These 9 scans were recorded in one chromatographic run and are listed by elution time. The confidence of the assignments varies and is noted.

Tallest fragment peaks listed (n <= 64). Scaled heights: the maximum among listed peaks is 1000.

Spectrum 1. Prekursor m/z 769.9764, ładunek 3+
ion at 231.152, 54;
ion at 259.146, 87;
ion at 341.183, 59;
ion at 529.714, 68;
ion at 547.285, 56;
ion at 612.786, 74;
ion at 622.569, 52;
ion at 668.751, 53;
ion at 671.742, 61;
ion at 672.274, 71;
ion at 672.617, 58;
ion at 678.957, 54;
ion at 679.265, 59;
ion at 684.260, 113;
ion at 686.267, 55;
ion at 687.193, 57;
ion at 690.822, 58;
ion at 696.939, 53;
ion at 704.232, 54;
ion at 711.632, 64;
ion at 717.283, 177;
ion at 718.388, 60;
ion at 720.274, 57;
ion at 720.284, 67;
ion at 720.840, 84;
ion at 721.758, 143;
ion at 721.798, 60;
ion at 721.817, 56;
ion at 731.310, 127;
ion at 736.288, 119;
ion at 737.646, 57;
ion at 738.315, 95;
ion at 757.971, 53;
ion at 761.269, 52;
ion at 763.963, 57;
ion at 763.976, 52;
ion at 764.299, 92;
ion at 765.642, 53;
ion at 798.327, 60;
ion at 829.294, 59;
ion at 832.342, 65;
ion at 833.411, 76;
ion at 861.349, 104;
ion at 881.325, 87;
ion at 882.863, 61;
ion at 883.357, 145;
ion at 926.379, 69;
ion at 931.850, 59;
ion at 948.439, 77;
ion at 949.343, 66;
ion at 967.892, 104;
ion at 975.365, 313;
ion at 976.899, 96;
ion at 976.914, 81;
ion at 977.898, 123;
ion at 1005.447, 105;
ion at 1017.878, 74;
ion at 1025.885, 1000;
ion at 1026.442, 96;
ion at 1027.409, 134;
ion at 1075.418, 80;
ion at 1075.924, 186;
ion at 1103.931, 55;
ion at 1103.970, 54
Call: TGVTSTSDS(+79.97)EEEGDDQEGEKK
Reliability: 0.60
Next best: TGVTSTS(+79.97)DSEEEGDDQEGEKK (confidence 0.30)
The peaks do not settle the modification site.
Protein's organism: Homo sapiens
Explained peaks (top candidate): {"b4-H2O+": 341.183, "y18+++": 684.260, "y19+++": 717.283, "b8-H2O+": 731.310, "y20+++": 736.288, "parent-H2O+++": 763.963, "parent-NH3+++": 764.299, "y14-NH3++": 829.294, "y15-H3PO4++": 832.342, "y7+": 833.411, "y15++": 881.325, "y16-H3PO4++": 882.863, "y17-H3PO4++": 926.379, "y16++": 931.850, "y8+": 948.439, "y17++": 975.365, "y18-H3PO4++": 976.899, "y9+": 1005.447, "y18++": 1025.885, "y19-H3PO4++": 1026.442, "y19++": 1075.418, "y19++ iso1": 1075.924, "y20++": 1103.931}

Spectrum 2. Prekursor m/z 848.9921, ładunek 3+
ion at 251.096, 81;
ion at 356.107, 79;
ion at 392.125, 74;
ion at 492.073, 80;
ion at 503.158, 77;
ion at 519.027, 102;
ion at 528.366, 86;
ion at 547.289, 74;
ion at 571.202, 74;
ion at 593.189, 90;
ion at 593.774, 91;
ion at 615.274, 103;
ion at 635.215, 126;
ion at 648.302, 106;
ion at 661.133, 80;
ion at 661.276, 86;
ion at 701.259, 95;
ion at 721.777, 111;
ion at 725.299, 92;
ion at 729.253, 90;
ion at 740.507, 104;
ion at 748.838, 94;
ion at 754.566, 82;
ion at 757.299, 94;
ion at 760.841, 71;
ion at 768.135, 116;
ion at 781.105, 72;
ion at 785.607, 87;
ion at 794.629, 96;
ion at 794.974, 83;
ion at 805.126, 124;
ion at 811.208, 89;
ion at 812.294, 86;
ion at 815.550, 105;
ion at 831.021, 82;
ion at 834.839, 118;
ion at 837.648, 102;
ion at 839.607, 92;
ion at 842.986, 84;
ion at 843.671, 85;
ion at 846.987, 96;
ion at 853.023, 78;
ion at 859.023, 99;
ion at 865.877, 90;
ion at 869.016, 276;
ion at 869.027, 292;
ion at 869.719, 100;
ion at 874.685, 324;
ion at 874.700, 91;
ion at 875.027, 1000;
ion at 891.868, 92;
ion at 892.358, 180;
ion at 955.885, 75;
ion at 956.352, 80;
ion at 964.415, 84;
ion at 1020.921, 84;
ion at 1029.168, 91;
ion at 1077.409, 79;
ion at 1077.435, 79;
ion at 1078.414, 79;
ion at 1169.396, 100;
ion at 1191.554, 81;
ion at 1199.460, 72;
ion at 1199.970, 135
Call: ADRLEGDRSEGS(+79.97)GQENENEDEE
Reliability: 0.55
Explained peaks: {"y3+": 392.125, "y4-H2O+": 503.158, "b11++": 593.774, "y5+": 635.215, "parent-H2O+++": 842.986, "b17++": 955.885, "b19++": 1077.435, "b21++": 1199.460, "b21++ iso1": 1199.970}

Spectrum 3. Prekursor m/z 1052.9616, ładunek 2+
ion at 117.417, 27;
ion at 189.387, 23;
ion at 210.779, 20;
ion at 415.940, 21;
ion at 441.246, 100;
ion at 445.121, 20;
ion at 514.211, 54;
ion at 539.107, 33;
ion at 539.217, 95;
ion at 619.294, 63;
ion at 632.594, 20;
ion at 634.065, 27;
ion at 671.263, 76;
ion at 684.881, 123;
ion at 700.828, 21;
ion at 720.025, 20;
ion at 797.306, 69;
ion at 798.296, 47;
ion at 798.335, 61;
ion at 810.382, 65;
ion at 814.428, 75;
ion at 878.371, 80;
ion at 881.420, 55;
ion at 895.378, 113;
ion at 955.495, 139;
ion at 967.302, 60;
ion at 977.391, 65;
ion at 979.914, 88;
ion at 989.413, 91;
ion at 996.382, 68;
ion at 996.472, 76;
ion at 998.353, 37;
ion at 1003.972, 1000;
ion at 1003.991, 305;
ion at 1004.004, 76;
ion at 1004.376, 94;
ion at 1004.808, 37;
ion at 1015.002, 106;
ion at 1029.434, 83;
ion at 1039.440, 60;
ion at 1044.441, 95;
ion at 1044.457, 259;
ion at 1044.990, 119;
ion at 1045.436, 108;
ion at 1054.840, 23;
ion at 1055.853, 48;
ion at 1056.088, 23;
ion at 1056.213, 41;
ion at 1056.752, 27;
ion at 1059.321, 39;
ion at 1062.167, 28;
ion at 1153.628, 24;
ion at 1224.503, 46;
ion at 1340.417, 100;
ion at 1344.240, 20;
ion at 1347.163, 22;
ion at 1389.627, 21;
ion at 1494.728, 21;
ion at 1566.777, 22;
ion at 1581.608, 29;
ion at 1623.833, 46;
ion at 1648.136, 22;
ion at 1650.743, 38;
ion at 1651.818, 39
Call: VS(+79.97)ESEGKLEGQATAVT(+79.97)PNK
Reliability: 0.55
Next best: VSES(+79.97)EGKLEGQATAVT(+79.97)PNK (confidence 0.35)
The peaks do not settle the modification site.
Protein's organism: Homo sapiens
Explained peaks (top candidate): {"y4-H3PO4+": 441.246, "b5-H3PO4+": 514.211, "y4+": 539.217, "b7+": 797.306, "y7+": 810.382, "y8+": 881.420, "b18++": 979.914, "parent-H3PO4++": 1003.972, "b9+": 1039.440, "parent-NH3++": 1044.457, "b11+": 1224.503}

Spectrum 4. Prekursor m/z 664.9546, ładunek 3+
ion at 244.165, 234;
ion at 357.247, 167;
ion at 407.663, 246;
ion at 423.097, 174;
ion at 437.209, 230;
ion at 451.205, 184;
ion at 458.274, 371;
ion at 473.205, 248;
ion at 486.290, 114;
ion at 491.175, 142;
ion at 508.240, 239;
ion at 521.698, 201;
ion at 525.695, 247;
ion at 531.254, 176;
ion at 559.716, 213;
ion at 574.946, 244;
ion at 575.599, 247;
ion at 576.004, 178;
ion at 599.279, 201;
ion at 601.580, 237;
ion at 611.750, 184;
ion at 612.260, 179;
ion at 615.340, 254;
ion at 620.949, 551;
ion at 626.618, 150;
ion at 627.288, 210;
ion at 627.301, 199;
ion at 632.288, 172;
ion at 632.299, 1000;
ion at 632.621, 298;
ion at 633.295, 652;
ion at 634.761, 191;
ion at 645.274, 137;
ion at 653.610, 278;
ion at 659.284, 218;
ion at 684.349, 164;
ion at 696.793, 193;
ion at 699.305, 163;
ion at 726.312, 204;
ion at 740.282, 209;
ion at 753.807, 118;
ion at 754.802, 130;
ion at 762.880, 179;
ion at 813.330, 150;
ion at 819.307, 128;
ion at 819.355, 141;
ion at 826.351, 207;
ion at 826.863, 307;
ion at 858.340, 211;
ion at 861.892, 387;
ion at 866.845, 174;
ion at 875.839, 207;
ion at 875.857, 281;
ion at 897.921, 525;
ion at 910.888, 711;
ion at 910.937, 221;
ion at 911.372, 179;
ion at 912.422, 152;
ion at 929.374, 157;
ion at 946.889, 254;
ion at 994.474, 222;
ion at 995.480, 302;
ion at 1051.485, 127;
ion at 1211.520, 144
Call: TASETRS(+79.97)EGSEYEEIPK
Reliability: 0.45
Next best: TAS(+79.97)ETRSEGSEYEEIPK (confidence 0.25); TASET(+79.97)RSEGSEYEEIPK (confidence 0.25)
The peaks do not settle the modification site.
Protein's organism: Homo sapiens
Explained peaks (top candidate): {"y2+": 244.165, "y3+": 357.247, "b9-H3PO4++": 451.205, "y4+": 486.290, "y5+": 615.340, "parent-H3PO4+++": 632.288, "parent-H3PO4+++ iso1": 632.621, "parent-NH3+++": 659.284, "b7+": 813.330, "b15-H3PO4++": 826.351, "y15-H3PO4++": 861.892, "b15-NH3++": 866.845, "y15++": 910.888, "y8+": 994.474, "y9+": 1051.485}

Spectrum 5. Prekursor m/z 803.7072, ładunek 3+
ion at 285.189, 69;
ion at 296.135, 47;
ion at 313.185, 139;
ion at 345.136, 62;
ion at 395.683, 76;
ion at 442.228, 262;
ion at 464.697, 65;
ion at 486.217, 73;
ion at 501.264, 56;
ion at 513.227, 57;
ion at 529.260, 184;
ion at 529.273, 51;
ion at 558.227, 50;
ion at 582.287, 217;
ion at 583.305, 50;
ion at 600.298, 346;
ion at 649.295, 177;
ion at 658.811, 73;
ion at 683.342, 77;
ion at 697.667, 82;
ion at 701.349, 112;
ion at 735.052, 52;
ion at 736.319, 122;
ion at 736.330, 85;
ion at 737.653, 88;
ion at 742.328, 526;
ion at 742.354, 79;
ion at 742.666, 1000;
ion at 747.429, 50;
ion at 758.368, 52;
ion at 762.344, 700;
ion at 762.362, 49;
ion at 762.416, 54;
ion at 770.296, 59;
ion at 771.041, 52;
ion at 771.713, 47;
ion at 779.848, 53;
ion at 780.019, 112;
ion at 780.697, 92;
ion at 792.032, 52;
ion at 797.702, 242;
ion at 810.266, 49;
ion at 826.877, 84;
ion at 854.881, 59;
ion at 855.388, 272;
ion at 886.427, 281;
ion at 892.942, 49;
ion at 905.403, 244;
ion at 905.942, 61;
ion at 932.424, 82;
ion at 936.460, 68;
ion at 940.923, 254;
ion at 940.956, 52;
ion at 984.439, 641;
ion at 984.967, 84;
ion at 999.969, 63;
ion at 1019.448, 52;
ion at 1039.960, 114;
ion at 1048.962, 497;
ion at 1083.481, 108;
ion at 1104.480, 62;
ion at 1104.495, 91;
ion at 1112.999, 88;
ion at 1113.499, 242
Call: ALQESATGQPEPTSS(+79.97)PDNKPFK
Reliability: 0.70
Next best: ALQESATGQPEPTS(+79.97)SPDNKPFK (confidence 0.15)
The peaks do not settle the modification site.
Protein's organism: Homo sapiens
Explained peaks (top candidate): {"a3+": 285.189, "b3+": 313.185, "b4+": 442.228, "a5+": 501.264, "b5+": 529.260, "b6-H2O+": 582.287, "b6+": 600.298, "y11++": 649.295, "b7-H2O+": 683.342, "b7+": 701.349, "y20+++": 742.328, "y20+++ iso1": 742.666, "b8+": 758.368, "y13++": 762.344, "parent-H3PO4+++": 771.041, "y21+++": 780.019, "parent-H2O+++": 797.702, "y15++": 854.881, "b9+": 886.427, "y16++": 905.403, "y17++": 940.923, "y18++": 984.439, "y19-H3PO4++": 999.969, "y19-H2O++": 1039.960, "y19++": 1048.962, "y20-NH3++": 1104.480, "y20++": 1112.999}

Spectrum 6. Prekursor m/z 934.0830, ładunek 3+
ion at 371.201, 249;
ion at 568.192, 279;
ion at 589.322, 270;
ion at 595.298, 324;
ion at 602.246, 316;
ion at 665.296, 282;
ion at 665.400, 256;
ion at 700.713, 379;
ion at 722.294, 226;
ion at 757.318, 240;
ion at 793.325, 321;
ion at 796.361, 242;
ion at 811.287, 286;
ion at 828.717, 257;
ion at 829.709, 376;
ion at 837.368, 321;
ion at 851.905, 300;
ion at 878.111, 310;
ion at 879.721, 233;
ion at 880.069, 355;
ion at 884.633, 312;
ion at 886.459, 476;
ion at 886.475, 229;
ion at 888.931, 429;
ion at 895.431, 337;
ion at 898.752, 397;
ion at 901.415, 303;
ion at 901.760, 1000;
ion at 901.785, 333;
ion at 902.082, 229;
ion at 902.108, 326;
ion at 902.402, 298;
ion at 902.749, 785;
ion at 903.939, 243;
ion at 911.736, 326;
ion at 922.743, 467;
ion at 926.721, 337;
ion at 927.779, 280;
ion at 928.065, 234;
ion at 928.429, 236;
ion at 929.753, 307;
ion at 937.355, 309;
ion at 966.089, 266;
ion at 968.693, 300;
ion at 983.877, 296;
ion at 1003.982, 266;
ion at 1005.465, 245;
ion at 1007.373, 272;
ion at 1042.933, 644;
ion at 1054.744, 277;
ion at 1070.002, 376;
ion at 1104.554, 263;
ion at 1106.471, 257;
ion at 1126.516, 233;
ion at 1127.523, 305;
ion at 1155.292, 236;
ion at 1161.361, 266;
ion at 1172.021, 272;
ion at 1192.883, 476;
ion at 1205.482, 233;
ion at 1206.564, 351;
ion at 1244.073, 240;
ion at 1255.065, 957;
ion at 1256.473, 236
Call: YQEQGGEAS(+79.97)PQRTWEQQQEVVSR
Reliability: 0.30
Next best: ES(+79.97)RPENEEERPKQYSWDQREK (confidence 0.10); YQEQGGEASPQRTWEQQQEVVS(+79.97)R (confidence 0.10); YQEQGGEASPQRT(+79.97)WEQQQEVVSR (confidence 0.10)
Explained peaks (top candidate): {"y5+": 589.322, "parent-H3PO4+++": 901.415, "parent-H2O+++": 928.065, "b18++": 1106.471, "y19++": 1126.516, "y21++": 1255.065}

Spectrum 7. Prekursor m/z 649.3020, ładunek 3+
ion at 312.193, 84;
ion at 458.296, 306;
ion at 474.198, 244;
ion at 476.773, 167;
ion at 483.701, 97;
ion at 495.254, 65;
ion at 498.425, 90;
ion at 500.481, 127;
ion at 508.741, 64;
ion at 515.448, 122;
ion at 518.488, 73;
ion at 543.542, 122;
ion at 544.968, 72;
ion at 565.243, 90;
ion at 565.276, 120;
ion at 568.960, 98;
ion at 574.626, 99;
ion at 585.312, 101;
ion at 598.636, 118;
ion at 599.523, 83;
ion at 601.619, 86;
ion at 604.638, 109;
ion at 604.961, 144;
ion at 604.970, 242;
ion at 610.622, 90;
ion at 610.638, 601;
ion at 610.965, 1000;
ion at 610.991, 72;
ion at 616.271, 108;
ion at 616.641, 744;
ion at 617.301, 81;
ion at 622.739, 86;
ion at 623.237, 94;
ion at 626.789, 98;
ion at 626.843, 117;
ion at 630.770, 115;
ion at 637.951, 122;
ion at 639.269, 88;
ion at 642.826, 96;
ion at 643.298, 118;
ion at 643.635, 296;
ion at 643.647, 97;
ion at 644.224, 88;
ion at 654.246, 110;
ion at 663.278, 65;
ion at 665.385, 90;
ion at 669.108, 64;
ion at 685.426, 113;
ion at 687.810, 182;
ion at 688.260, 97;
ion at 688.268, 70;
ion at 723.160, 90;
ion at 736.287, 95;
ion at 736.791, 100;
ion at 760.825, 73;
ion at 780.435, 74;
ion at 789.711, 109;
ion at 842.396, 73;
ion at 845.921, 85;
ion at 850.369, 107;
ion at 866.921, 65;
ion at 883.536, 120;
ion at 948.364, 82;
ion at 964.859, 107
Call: QEGHLDSES(+79.97)PTNIPLTK
Reliability: 0.80
Next best: QEGHLDS(+79.97)ESPTNIPLTK (confidence 0.05)
The peaks do not settle the modification site.
Protein's organism: Homo sapiens
Explained peaks (top candidate): {"int(PLT)": 312.193, "y4+": 458.296, "y9-H3PO4++": 476.773, "b5+": 565.276, "parent-H3PO4+++": 616.641, "b11-NH3++": 622.739, "b11-NH3++ iso1": 623.237, "b12-H3PO4++": 639.269, "parent-H2O+++": 643.298, "parent-NH3+++": 643.635, "b6-NH3+": 663.278, "y6+": 685.426, "b12++": 688.260, "b13-NH3++": 736.287, "b13-NH3++ iso1": 736.791, "y8+": 883.536}

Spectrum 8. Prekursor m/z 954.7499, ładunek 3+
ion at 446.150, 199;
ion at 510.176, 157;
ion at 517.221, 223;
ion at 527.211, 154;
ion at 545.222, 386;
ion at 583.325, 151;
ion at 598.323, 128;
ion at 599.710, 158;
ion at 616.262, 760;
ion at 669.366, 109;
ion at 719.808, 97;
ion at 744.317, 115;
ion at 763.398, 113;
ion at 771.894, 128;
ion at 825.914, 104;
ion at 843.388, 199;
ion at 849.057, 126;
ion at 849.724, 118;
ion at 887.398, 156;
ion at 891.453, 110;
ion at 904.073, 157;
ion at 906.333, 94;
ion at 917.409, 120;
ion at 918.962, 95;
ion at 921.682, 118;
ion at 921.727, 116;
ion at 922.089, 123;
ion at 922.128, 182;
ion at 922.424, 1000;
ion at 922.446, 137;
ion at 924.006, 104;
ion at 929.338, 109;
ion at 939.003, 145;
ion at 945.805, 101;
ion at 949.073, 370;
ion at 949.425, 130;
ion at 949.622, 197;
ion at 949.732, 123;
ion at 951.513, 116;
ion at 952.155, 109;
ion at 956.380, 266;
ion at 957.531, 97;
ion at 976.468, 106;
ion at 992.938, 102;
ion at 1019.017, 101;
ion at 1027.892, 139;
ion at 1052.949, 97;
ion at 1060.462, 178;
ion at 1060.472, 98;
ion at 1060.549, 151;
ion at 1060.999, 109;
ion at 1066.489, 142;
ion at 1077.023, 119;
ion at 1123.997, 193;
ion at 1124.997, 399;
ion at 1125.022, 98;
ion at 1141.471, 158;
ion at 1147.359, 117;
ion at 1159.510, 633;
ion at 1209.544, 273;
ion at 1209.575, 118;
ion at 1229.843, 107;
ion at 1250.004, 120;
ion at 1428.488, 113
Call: DSDQVAQS(+79.97)DGEESPAAEEQLLGEHIK
Reliability: 0.85
Next best: DSDQVAQSDGEES(+79.97)PAAEEQLLGEHIK (confidence 0.05)
The peaks do not settle the modification site.
Molecular formula: C114H181N32O52P | Error: +1.3 ppm | Share of listed intensity explained: 35% | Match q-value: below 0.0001 | Protein's organism: Homo sapiens
Explained peaks (top candidate): {"b4+": 446.150, "b5-H2O+": 527.211, "b5+": 545.222, "y5+": 583.325, "y10++": 598.323, "b6+": 616.262, "y12++": 669.366, "b7+": 744.317, "y15++": 825.914, "y23+++": 849.057, "y24+++": 887.398, "y17++": 918.962, "parent-H3PO4+++": 922.089, "parent-NH3+++": 949.073, "y18++": 976.468, "y20++": 1123.997, "y21++": 1159.510, "b13+": 1428.488}

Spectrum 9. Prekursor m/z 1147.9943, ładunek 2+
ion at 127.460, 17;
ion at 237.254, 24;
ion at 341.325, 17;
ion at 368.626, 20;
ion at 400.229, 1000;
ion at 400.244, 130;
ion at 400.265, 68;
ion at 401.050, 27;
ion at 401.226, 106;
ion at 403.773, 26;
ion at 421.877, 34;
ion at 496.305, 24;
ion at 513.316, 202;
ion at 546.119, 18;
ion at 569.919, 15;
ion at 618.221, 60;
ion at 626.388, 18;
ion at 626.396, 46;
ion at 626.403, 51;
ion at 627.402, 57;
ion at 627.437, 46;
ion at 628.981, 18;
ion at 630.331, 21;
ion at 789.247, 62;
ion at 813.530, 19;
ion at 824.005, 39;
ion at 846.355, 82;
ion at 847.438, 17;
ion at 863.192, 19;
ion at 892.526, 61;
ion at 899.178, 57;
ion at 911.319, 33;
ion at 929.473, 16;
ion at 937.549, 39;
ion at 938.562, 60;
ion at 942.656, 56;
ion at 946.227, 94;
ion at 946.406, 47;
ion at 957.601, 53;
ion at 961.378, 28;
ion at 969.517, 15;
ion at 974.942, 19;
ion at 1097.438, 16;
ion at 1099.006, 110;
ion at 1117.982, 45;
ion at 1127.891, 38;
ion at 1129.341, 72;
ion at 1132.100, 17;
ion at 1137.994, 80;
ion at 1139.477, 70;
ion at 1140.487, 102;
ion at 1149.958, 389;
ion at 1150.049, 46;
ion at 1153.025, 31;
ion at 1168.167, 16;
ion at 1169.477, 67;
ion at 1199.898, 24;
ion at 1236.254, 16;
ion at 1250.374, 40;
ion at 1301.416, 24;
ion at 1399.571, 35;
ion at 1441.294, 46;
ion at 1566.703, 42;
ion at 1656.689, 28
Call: DSALQDTDDS(+79.97)DDDPVLIPGAR
Reliability: 0.90
Molecular formula: C90H144N25O43P | Error: +6.7 ppm | Share of listed intensity explained: 37% | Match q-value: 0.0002 | Protein's organism: Homo sapiens
Explained peaks: {"y4+": 400.229, "y5+": 513.316, "y6+": 626.396, "b8+": 846.355, "y9+": 937.549, "b9+": 961.378, "parent-H3PO4++": 1099.006, "parent-NH3++": 1139.477}

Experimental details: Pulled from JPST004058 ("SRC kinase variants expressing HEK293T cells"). Organism of origin: Homo sapiens. Lysate digested with EasyPep Mini kit; phosphopeptides enriched with High-Select TiO2 kit; LC-MS/MS. Sample conditions: strain: HEK293T; material: cell lysate; extract: TiO2 phosphopeptide enrichment; genotype: GFP only (control). The proteins underwent trypsin digestion.